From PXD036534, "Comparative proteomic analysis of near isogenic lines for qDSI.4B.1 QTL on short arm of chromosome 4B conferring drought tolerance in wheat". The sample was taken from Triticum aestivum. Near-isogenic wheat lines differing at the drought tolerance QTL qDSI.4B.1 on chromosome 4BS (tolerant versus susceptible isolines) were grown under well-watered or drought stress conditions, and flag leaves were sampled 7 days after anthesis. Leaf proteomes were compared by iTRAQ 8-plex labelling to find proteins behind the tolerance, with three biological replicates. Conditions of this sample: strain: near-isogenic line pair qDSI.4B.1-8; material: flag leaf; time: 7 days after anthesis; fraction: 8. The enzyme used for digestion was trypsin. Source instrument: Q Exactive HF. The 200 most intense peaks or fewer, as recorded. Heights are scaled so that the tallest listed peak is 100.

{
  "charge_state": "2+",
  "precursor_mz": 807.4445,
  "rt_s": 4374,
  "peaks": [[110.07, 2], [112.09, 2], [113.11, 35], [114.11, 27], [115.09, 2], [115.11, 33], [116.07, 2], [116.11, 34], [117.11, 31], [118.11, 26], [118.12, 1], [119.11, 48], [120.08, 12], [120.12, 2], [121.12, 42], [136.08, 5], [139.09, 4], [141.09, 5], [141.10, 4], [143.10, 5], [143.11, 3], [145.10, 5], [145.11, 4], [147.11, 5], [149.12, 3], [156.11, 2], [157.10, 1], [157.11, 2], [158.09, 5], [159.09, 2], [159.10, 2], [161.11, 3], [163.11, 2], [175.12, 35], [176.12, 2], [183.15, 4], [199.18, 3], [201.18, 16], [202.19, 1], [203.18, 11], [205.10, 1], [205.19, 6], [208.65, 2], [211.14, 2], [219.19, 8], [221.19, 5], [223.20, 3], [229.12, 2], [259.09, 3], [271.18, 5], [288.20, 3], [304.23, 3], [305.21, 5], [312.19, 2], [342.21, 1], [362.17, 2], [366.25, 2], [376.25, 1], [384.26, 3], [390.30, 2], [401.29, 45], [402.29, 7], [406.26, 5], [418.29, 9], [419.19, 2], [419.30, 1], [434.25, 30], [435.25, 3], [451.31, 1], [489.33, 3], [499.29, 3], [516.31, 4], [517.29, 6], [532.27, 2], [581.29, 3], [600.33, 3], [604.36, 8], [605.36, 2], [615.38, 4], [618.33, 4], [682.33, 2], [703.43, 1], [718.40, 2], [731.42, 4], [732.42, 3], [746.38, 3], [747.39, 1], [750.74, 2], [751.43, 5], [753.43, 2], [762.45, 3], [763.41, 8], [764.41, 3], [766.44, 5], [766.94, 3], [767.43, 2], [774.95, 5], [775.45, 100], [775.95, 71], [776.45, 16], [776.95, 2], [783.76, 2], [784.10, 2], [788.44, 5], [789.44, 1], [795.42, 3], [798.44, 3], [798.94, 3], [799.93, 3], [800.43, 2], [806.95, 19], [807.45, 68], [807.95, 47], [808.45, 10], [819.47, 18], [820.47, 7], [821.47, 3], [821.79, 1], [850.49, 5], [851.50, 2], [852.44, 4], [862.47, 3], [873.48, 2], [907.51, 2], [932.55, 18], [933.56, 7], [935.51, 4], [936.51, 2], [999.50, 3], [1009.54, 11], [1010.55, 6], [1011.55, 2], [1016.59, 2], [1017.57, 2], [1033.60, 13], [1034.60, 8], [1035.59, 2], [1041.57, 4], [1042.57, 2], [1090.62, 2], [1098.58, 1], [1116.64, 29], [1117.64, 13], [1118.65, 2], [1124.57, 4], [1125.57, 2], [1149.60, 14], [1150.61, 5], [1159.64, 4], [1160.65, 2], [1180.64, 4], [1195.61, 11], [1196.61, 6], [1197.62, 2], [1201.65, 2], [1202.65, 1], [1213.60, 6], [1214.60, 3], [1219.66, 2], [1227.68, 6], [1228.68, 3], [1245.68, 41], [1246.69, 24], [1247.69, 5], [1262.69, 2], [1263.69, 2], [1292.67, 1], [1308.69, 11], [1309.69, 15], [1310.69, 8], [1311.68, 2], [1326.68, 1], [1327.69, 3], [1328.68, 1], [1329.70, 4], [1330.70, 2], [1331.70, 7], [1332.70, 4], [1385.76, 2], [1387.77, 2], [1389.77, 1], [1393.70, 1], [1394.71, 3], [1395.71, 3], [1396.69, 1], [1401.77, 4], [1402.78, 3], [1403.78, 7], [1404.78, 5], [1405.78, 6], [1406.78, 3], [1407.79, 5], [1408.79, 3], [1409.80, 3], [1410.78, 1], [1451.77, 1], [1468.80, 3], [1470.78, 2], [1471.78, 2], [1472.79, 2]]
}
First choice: [+304.2054]-EM[+15.9949]TLGFVDLLR (confidence 0.99)
PTMs: an iTRAQ 8-plex tag on the N-terminus and oxidation on M2; Formula: C65[13C]7H120N17[15N]O21S; Theoretical neutral mass: 1612.8801 Da; Backbone bonds with an ion: 10 of 10; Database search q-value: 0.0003; Residues the ladder does not order: none
Assigned peaks: 112.09 (R-NH3 immonium), 113.11 (reporter), 114.11 (reporter), 115.11 (reporter), 116.11 (reporter), 117.11 (reporter), 118.11 (reporter), 118.12 (reporter), 119.11 (reporter), 120.12 (reporter), 121.12 (reporter), 157.11 (y_1-H2O+), 158.09 (y_1-NH3+), 175.12 (y_1+), 176.12 (y_1+ 13C), 271.18 (y_2-NH3+), 288.20 (y_2+), 305.21 (whole tag), 362.17 (internal-M[+15.9949]TL), 384.26 (y_3-NH3+), 401.29 (y_3+), 402.29 (y_3+ 13C), 406.26 (a_1+), 419.19 (internal-M[+15.9949]TLG), 434.25 (b_1+), 435.25 (b_1+ 13C), 499.29 (y_4-NH3+), 516.31 (y_4+), 581.29 (b_2+), 615.38 (y_5+), 618.33 (b_3-CH4SO+), 682.33 (b_3+), 731.42 (b_4-CH4SO+), 732.42 (b_4-CH4SO+ 13C), 762.45 (y_6+), 767.43 (a_4+), 775.45 (prec-CH4SO++), 775.95 (prec-CH4SO++ 13C), 776.45 (prec-CH4SO++ 13C2), 776.95 (prec-CH4SO++ 13C3), 788.44 (b_5-CH4SO+), 789.44 (b_5-CH4SO+ 13C), 795.42 (b_4+), 798.44 (prec-H2O++), 798.94 (prec-NH3++), 807.45 (prec++), 807.95 (prec++ 13C), 808.45 (prec++ 13C2), 819.47 (y_7+), 820.47 (y_7+ 13C), 852.44 (b_5+), 932.55 (y_8+), 933.56 (y_8+ 13C), 935.51 (b_6-CH4SO+), 936.51 (b_6-CH4SO+ 13C), 999.50 (b_6+), 1016.59 (y_9-NH3+), 1033.60 (y_9+), 1034.60 (y_9+ 13C), 1098.58 (b_7+), 1116.64 (y_10-CH4SO+), 1117.64 (y_10-CH4SO+ 13C), 1118.65 (y_10-CH4SO+ 13C2), 1149.60 (b_8-CH4SO+), 1150.61 (b_8-CH4SO+ 13C), 1180.64 (y_10+), 1195.61 (b_8-H2O+), 1196.61 (b_8-H2O+ 13C), 1197.62 (b_8-H2O+ 13C2), 1213.60 (b_8+), 1214.60 (b_8+ 13C), 1262.69 (b_9-CH4SO+), 1263.69 (b_9-CH4SO+ 13C), 1308.69 (b_9-H2O+), 1309.69 (b_9-H2O+ 13C), 1310.69 (b_9-H2O+ 13C2), 1326.68 (b_9+)